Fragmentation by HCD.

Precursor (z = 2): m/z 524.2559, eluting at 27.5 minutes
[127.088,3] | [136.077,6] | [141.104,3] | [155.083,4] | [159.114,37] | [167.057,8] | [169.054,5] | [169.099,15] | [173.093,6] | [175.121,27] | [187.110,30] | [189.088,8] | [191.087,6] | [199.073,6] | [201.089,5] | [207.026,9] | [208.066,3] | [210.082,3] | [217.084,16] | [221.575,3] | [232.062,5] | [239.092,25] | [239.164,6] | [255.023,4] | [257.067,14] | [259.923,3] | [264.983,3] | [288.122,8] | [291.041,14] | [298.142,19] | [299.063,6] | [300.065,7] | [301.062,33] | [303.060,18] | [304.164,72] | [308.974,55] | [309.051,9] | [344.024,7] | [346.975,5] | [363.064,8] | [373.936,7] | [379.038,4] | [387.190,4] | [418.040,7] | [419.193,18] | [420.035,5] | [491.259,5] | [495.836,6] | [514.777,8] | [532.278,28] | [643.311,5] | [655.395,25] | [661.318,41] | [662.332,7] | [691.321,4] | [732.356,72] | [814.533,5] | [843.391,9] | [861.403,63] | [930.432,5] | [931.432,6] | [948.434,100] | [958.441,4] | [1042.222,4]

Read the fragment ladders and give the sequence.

A neutral mass of 1046.497 Da follows from the precursor at m/z 524.2559 with charge 2+.

From the C-terminus, the y series, with water plus one proton (19.018) as its origin:
y1 175.121: +156.103 = R
y2 304.164: +129.043 = E
y3 419.193: +115.029 = D
y4 532.278: +113.085 = L/I
y5 661.318: +129.040 = E
y6 732.356: +71.038 = A
y7 861.403: +129.047 = E
y8 948.434: +87.031 = S
MH+ minus the last y ion: 99.07 = V

Reading the b ions from the N-terminus, with a proton (1.007) as the start:
b2 187.110: +186.103 = maybe S + V; order not shown
b4 387.190: +200.080 = maybe A + E; order not shown

The match is the peptide VSEAELDER. Its calculated mass is 1046.488 Da. Caveat: nothing in these steps tells L from I.

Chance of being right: 0.99
Annotated peaks: [(948.43, "y8"), (304.16, "y2"), (732.36, "y6"), (861.40, "y7"), (661.32, "y5"), (159.11, "a2"), (187.11, "b2"), (532.28, "y4"), (175.12, "y1"), (298.14, "b3-H2O"), (419.19, "y3"), (217.08, "SE internal"), (169.10, "b2-H2O"), (843.39, "y7-H2O"), (288.12, "SEA internal"), (189.09, "SE-CO internal"), (931.43, "y8-H2O isotope"), (199.07, "SE-H2O internal"), (173.09, "EA-CO internal"), (201.09, "EA internal"), (930.43, "y8-H2O"), (643.31, "y5-H2O"), (387.19, "b4")]